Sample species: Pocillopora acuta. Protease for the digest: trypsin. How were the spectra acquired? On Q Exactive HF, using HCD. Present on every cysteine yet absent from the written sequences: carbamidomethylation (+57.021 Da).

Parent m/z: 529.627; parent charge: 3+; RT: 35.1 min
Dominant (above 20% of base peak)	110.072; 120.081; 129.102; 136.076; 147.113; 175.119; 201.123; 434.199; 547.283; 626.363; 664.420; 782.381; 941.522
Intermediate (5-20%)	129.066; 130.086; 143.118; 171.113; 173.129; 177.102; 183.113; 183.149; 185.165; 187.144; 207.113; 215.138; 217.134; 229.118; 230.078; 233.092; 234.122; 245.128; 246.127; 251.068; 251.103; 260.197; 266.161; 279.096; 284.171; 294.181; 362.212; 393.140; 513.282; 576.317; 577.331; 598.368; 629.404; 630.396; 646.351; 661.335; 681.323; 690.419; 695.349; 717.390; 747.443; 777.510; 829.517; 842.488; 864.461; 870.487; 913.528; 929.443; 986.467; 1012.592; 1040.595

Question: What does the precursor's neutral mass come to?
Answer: A neutral mass of 1585.859 Da follows from (m/z − 1.00728) × 3.

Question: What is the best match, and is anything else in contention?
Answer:
- IRDQLPFAVIGSDR | 99%

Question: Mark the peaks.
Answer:
120.081,imm(F)
175.119,y1
362.212,b6^2
434.199,y4
513.282,b4
547.283,y5
598.368,a5
626.363,b5
646.351,y6
717.390,y7
842.488,a7
864.461,y8
870.487,b7
913.528,a8
941.522,b8
1012.592,a9
1040.595,b9

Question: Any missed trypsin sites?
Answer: 1 altogether: after R2.

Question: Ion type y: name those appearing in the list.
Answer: y1, y4, y5, y6, y7 and y8.

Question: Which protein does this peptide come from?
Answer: Septin (pdam_00000581, A0A3M6TYM5, Pocillopora damicornis), residues 307 to 320; the same sequence is also encoded elsewhere (other genes: 1).